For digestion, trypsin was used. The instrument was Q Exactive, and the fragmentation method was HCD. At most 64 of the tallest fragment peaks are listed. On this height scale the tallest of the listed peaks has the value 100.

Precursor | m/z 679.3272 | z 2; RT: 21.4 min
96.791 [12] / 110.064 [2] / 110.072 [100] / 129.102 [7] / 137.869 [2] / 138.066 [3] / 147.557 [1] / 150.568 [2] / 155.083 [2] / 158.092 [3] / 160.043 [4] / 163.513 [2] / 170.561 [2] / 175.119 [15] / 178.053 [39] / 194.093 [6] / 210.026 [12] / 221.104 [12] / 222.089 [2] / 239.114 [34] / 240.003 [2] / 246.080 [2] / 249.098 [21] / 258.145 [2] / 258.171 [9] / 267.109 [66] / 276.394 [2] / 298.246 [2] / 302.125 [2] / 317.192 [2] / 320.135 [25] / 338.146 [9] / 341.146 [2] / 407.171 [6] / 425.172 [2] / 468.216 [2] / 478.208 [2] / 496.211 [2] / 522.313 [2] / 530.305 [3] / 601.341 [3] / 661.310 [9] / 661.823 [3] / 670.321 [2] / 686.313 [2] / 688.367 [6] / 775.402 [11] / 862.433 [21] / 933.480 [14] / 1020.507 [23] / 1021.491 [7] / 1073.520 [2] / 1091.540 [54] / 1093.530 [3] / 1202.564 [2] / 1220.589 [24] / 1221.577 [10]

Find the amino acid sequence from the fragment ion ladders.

The 2+ precursor ion, m/z 679.3272, has neutral mass 1356.640 Da.

The y series goes from the C-terminus, and its starting value is water plus a proton (19.018):
y1 175.119: +156.101 = R
y3 317.192: +142.073 = a gap consistent with A + A
y 530.305: +213.113 = tentatively G + R, or N + V, order unknown
y 601.341: +71.036 = A
y 688.367: +87.026 = S
y 775.402: +87.035 = S
y 862.433: +87.031 = S
y 933.480: +71.047 = A
y 1020.507: +87.027 = S
y 1091.540: +71.033 = A
y 1220.589: +129.049 = E
From the end of the y ladder to the whole peptide (MH+): 137.06 = H

b ions: N-terminus first, starting mass one proton (1.007):
b2 267.109: +266.102 = tentatively E + H, order unknown
b3 338.146: +71.037 = A
b4 425.172: +87.026 = S
b5 496.211: +71.039 = A

Combined: HEASASSSA<213.113><142.073>R. These steps give only the mass of each gap.

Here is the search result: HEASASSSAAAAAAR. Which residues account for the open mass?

213.113: AAA, 213.111 by calculation
142.073: AA, 142.074 by calculation
The whole peptide comes to 1356.638 Da, against 1356.640 measured.

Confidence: confident
Peaks accounted for: H immonium (110.072); y1-17 (158.092); y1 (175.119); a2 (239.114); b2-18 (249.098); b2 (267.109); y3 (317.192); b3-18 (320.135); b3 (338.146); b4-18 (407.171); b4 (425.172); b5-18 (478.208); b5 (496.211); y6 (530.305); y7 (601.341); parent-18^2+ (670.321); y8 (688.367); y9 (775.402); y10 (862.433); y11 (933.480); y12 (1020.507); y13-18 (1073.520); y13 (1091.540); y14-18 (1202.564); y14 (1220.589)